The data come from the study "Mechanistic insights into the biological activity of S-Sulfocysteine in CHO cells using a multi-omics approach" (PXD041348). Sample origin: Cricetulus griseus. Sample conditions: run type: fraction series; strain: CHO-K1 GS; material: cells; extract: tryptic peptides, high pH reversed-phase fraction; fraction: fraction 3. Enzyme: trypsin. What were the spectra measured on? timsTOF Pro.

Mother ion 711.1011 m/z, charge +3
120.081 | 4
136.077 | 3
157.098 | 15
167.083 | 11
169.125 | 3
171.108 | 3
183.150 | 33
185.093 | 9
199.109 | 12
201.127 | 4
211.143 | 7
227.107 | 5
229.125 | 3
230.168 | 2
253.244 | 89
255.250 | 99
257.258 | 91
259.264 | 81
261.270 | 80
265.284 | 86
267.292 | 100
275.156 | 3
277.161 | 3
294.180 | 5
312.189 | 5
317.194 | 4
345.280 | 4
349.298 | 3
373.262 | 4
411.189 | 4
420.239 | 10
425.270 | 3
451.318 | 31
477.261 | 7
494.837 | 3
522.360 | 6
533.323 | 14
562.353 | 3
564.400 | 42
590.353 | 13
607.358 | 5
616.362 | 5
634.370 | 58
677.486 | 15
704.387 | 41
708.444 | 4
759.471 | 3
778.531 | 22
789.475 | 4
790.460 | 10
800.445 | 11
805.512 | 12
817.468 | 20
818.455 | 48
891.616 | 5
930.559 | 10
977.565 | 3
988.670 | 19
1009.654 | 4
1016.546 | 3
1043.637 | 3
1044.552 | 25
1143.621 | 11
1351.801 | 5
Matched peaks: y(1) +K(tmtpro) = 451.32 | y(2) +L = 564.40 | y(3) +I = 677.49 | y(4) +T = 778.53 | y(5) +L = 891.62 | y(6) +P = 988.67 | y(6)^2 = 494.84 | b(1) +(tmtpro)-D = 420.24 | b(2) +L = 533.32 | b(3) +T = 634.37 | b(5) +PS = 818.46 | b(7) +PE = 1044.55 | b(8) +V = 1143.62 | b(3)-18 = 616.36 | b(5)-18 = 800.45 | a(5) = 790.46 | int LTP-18 = 294.18 | int LTP = 312.19 | int PSPE = 411.19
What it could be:
* (tmtpro)-DLTPSPEVPLTILK(tmtpro) (almost certain, 99%)
Mods: a TMTpro tag on the N-terminus and a TMTpro tag on K14 | Formula: C86[13C]14H169N17[15N]4O28 | Error: +0.8 ppm | Cleavages seen: 11 of 13 | Protein: Legumain (Lgmn, G3I1H5) | Organism: Cricetulus griseus | Neutral mass: 2130.281 Da | Termini: one end was not made by the enzyme | Order not shown by the fragments: P4-S5, P6-E7